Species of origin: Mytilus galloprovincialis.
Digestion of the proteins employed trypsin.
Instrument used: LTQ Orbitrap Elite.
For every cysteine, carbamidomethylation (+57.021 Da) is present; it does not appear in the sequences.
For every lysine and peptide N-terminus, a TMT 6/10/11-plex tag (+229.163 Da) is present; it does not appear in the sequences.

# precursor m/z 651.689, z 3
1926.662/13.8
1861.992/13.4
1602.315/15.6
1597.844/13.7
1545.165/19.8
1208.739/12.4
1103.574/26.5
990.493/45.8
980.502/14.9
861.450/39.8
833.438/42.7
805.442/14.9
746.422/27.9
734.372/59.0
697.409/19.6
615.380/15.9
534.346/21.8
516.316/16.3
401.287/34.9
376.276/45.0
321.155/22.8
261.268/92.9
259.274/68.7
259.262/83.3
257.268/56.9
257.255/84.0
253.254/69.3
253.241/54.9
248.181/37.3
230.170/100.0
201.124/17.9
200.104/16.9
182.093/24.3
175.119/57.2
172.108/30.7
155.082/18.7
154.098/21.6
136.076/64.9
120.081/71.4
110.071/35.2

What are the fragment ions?
| m/z | ion |
|---|---|
| 230.170 | tag ion |
| 120.081 | imm F |
| 136.076 | imm Y |
| 734.372 | b5 |
| 376.276 | y1 |
| 833.438 | b6 |
| 534.346 | y3 |
| 697.409 | y4 |
| 805.442 | a6 |
| 980.502 | b7 |

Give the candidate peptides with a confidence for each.
TSMQGVFYIYSAK
Posterior probability: 0.99